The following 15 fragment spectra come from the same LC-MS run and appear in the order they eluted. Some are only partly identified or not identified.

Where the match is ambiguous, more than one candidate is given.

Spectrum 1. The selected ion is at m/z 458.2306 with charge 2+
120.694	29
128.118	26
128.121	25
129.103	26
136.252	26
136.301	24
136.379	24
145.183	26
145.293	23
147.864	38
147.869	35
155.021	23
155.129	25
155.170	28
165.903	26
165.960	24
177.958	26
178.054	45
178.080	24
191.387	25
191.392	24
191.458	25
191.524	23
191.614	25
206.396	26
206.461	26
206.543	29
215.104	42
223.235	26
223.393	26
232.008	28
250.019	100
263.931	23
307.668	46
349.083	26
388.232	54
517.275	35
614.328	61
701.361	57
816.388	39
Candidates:
1) VDSPEAAAR - 99%
Precursor neutral mass: 914.447 Da
Peptide ends: one end was not made by the enzyme
Fragment ions: [(614.328, "y6"), (701.361, "y7"), (388.232, "y4"), (307.668, "y6(2+)"), (215.104, "b2"), (816.388, "y8"), (517.275, "y5")]

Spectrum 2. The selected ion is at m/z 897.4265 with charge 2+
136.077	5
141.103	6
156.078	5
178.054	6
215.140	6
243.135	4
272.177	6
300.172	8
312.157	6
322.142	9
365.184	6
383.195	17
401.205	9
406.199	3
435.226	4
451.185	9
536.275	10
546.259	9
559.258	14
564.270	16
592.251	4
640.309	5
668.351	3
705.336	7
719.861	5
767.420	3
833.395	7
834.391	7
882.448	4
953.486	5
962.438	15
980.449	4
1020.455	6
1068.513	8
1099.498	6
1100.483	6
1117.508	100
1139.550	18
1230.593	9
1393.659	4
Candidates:
1) EISAYIPGEGHNLQEH - 99%
Precursor neutral mass: 1792.838 Da
Peptide ends: one end was not made by the enzyme
Fragment ions: [(1117.508, "y10"), (383.195, "b4-H2O"), (564.270, "b5"), (559.258, "y10(2+)"), (536.275, "a5"), (546.259, "b5-H2O"), (401.205, "b4"), (1230.593, "y11"), (322.142, "SAY internal"), (834.391, "y7"), (1099.498, "y10-H2O"), (312.157, "b3-H2O"), (215.140, "a2"), (1020.455, "y9"), (1100.483, "y10-NH3"), (136.077, "immonium Y"), (156.078, "y1"), (640.309, "y5"), (243.135, "b2"), (435.226, "ISAY internal"), (1393.659, "y12"), (592.251, "PGEGHN internal")]

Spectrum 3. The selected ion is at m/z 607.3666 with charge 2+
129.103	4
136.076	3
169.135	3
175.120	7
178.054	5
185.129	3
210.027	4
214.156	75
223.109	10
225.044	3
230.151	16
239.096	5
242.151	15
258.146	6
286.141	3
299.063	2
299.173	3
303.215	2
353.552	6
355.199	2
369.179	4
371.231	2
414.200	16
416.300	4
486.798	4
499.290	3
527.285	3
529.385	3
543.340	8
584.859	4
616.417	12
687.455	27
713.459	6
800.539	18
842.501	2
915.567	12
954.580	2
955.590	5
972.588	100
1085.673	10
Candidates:
1) [Carbamidomethyl]-ALGDIASIIKR - 80%
2) other - 20%
Precursor neutral mass: 1212.719 Da
Fragment ions: [(972.588, "y9"), (214.156, "a2"), (687.455, "y6"), (800.539, "y7"), (414.200, "b4"), (242.151, "b2"), (616.417, "y5"), (915.567, "y8"), (1085.673, "y10"), (543.340, "y10(2+)"), (175.120, "y1"), (486.798, "y9(2+)"), (416.300, "y3"), (529.385, "y4"), (499.290, "a5"), (299.173, "b3"), (527.285, "b5"), (185.129, "IA internal"), (286.141, "LGD internal"), (303.215, "y2"), (954.580, "y9-H2O")]

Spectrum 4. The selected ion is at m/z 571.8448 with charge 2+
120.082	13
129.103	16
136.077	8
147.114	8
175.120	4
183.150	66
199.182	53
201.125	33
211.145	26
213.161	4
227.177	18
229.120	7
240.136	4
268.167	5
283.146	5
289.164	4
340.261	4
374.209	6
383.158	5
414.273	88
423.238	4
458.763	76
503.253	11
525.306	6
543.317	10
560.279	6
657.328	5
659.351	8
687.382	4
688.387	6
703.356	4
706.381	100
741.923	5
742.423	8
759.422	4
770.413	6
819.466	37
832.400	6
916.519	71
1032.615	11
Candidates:
1) IIPIYEPGLK - 99%
Precursor neutral mass: 1141.675 Da
Peptide ends: one end was not made by the enzyme
Fragment ions: [(706.381, "y6"), (414.273, "y4"), (458.763, "y8(2+)"), (916.519, "y8"), (183.150, "IP-CO internal"), (199.182, "a2"), (819.466, "y7"), (211.145, "IP internal"), (227.177, "b2"), (129.103, "y1-H2O"), (503.253, "PIYE internal"), (543.317, "y5"), (136.077, "immonium Y"), (147.114, "y1"), (525.306, "y5-H2O"), (374.209, "PIY internal"), (268.167, "PGL internal"), (657.328, "PIYEPG internal")]

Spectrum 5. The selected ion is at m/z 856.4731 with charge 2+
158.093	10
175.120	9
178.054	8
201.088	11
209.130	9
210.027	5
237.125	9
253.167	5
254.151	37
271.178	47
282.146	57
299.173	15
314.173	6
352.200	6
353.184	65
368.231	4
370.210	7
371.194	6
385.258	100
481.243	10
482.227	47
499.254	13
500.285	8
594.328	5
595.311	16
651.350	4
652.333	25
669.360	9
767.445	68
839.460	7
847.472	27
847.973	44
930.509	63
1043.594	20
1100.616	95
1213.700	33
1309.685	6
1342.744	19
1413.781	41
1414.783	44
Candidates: unknown
Precursor neutral mass: 1710.932 Da

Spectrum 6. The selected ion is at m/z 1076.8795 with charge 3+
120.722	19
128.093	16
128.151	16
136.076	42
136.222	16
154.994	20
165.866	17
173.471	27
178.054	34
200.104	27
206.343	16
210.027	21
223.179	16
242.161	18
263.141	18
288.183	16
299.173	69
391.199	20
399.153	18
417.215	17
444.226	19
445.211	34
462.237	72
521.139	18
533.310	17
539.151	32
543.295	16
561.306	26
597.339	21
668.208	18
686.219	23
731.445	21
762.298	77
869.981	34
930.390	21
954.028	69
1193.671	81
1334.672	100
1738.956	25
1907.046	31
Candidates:
1) QAVYVPADDFTDPAPVTTFPHLDATIALSR - 90%
Precursor neutral mass: 3227.617 Da
Peptide ends: one end was not made by the enzyme
Fragment ions: [(1334.672, "y25(2+)"), (1193.671, "y11"), (462.237, "b4"), (954.028, "y18(2+)"), (299.173, "b3"), (136.076, "immonium Y"), (869.981, "y16(2+)"), (445.211, "b4-NH3"), (1907.046, "y18"), (200.104, "b2"), (561.306, "b5"), (1738.956, "y16"), (731.445, "y7"), (597.339, "y11(2+)"), (444.226, "b4-H2O"), (399.153, "PADD internal"), (263.141, "VY internal"), (533.310, "a5"), (543.295, "b5-H2O")]

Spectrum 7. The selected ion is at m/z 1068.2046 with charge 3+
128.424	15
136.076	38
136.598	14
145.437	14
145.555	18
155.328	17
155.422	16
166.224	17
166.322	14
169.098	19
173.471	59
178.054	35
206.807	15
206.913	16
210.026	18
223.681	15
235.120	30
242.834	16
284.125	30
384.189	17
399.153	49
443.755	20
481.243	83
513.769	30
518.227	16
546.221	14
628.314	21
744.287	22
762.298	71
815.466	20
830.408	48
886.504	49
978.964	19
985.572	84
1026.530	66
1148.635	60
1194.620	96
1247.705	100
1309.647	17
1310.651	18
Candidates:
1) KGSITSLQAVYVPADDFTDPAPVTTFPHLD - 90%
Precursor neutral mass: 3201.592 Da
Peptide ends: one end was not made by the enzyme
Fragment ions: [(1247.705, "b12"), (1194.620, "y11"), (985.572, "b10"), (481.243, "y4"), (1026.530, "y9"), (1148.635, "b11"), (886.504, "b9"), (399.153, "PADD internal"), (830.408, "y7"), (136.076, "immonium Y"), (235.120, "PH internal"), (284.125, "PAD internal"), (513.769, "y9(2+)"), (628.314, "y5"), (815.466, "b8"), (443.755, "b9(2+)"), (169.098, "b2-NH3"), (1310.651, "y12 M+1"), (1309.647, "y12"), (384.189, "y3"), (546.221, "PADDF internal")]

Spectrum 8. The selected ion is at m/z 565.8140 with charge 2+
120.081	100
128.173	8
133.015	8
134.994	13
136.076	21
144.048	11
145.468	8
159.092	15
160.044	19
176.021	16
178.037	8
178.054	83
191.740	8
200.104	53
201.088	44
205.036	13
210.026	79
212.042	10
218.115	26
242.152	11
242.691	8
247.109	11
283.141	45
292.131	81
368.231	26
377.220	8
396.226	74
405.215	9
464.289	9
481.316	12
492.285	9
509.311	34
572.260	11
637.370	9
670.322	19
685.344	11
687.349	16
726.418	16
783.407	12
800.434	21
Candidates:
1) SGFLPANLIQA - 99%
Precursor neutral mass: 1129.613 Da
Peptide ends: one end was not made by the enzyme
Fragment ions: [(120.081, "immonium F"), (292.131, "b3"), (396.226, "LPAN internal"), (200.104, "y2-H2O"), (283.141, "PAN internal"), (201.088, "y2-NH3"), (509.311, "PANLI internal"), (218.115, "y2"), (800.434, "b8"), (670.322, "b7-NH3"), (687.349, "b7"), (726.418, "y7"), (783.407, "b8-NH3"), (405.215, "b4"), (637.370, "PANLIQ internal"), (377.220, "a4")]

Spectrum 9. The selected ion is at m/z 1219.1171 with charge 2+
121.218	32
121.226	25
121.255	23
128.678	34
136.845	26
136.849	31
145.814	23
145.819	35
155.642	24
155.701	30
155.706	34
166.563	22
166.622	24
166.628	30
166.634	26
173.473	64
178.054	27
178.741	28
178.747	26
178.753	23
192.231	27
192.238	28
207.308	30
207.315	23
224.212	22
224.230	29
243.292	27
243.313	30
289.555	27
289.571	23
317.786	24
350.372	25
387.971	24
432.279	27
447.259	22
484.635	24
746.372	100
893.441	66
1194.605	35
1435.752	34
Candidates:
1) ATITNMGAELGALTSIFPSDAQTK - 60%
2) other - 40%
Precursor neutral mass: 2436.220 Da
Fragment ions: [(746.372, "y7"), (893.441, "y8"), (1194.605, "y11"), (1435.752, "y14"), (447.259, "y4")]

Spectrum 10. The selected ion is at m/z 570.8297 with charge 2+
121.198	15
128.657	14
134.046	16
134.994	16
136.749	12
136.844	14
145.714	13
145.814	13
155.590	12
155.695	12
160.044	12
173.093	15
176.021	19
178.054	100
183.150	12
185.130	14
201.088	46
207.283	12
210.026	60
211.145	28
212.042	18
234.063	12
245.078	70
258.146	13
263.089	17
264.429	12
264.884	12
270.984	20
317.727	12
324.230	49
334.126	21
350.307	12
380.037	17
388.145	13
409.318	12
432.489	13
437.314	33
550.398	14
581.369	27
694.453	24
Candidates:
1) TGVPLLIIAED - 99%
Precursor neutral mass: 1139.645 Da
Peptide ends: one end was not made by the enzyme
Fragment ions: [(245.078, "y2-H2O"), (324.230, "PLL internal"), (437.314, "PLLI internal"), (581.369, "b6"), (694.453, "b7"), (334.126, "y3"), (263.089, "y2"), (134.046, "y1"), (550.398, "PLLII internal"), (258.146, "b3")]

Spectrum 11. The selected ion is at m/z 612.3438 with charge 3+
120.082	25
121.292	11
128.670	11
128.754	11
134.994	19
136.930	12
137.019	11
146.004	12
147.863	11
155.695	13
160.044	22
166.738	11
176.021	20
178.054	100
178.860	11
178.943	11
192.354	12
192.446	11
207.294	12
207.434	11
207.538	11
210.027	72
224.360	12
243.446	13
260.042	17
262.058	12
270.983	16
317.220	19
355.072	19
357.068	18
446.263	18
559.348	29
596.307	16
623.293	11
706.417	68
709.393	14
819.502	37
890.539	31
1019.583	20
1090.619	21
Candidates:
1) GTTTATVLAEAIFLEGLK - 90%
Precursor neutral mass: 1834.010 Da
Peptide ends: one end was not made by the enzyme
Fragment ions: [(706.417, "y6"), (819.502, "y7"), (890.539, "y8"), (559.348, "y5"), (120.082, "immonium F"), (1090.619, "y10"), (1019.583, "y9"), (317.220, "y3"), (446.263, "y4")]

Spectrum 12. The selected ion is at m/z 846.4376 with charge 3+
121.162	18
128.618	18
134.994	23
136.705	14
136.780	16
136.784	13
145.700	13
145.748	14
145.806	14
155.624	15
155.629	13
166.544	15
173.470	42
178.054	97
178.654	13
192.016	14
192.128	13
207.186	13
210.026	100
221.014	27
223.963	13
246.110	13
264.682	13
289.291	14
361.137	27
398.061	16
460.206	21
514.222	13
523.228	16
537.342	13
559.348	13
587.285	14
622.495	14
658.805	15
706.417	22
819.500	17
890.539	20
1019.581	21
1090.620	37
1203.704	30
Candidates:
1) [Carbamidomethyl]-TSDVAGDGTTTATVLAEAIFLEGLK - 35%
2) other - 65%
Precursor neutral mass: 2536.291 Da
Fragment ions: [(1090.620, "y10"), (1203.704, "y11"), (361.137, "b3"), (706.417, "y6"), (460.206, "b4"), (1019.581, "y9"), (890.539, "y8"), (819.500, "y7"), (559.348, "y5"), (246.110, "b2")]

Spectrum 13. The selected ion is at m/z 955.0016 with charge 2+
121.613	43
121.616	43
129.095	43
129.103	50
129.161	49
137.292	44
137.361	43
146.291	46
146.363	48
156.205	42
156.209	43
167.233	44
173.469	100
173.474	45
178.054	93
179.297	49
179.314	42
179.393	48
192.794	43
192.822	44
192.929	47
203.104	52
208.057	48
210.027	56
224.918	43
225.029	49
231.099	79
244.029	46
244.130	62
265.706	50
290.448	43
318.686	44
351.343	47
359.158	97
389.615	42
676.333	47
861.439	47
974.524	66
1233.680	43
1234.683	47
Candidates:
1) TEQFGIIFLDEIDKIAG - 45%
2) other - 55%
Precursor neutral mass: 1907.989 Da
Fragment ions: [(359.158, "b3"), (231.099, "b2"), (203.104, "a2"), (676.333, "b6"), (1234.683, "y11 M+1"), (1233.680, "y11")]

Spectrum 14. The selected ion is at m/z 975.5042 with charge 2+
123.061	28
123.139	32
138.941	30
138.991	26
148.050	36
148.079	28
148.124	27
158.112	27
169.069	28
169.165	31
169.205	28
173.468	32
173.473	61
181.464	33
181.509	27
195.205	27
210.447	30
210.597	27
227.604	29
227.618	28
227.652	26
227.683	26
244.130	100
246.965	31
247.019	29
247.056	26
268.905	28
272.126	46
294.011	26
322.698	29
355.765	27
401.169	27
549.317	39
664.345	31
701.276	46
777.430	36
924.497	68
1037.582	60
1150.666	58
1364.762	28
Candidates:
1) [Carbamidomethyl]-DVEGQDVLLFIDNIFR - 70%
2) other - 30%
Precursor neutral mass: 1948.994 Da
Fragment ions: [(244.130, "a2"), (924.497, "y7"), (1037.582, "y8"), (1150.666, "y9"), (272.126, "b2"), (701.276, "b6"), (549.317, "y4"), (777.430, "y6"), (664.345, "y5"), (1364.762, "y11"), (401.169, "b3")]

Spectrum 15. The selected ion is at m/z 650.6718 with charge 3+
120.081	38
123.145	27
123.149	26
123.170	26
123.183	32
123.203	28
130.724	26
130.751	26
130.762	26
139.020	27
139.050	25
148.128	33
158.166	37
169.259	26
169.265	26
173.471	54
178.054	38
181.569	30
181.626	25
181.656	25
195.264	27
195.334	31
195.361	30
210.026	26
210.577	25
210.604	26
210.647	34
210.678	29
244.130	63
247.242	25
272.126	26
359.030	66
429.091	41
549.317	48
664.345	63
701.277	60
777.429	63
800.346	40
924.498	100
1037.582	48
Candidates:
1) [Carbamidomethyl]-DVEGQDVLLFIDNIFR - 60%
2) D[Carbamidomethyl]VEGQDVLLFIDNIFR - 10%
3) other - 30%
Precursor neutral mass: 1948.994 Da
Fragment ions, assuming the first: [(924.498, "y7"), (664.345, "y5"), (777.429, "y6"), (244.130, "a2"), (701.277, "b6"), (1037.582, "y8"), (549.317, "y4"), (800.346, "b7"), (120.081, "immonium F"), (272.126, "b2")]

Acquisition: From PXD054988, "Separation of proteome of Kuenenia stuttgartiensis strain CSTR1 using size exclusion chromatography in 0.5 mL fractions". Sample origin: Candidatus Kuenenia stuttgartensis. Recorded for this sample: run type: fraction series; strain: CSTR1; material: cell extract; extract: size exclusion fraction F3 (0.5 mL); fraction: F3. The peptides result from digestion with trypsin. MS/MS on Orbitrap Fusion, fragmentation by HCD.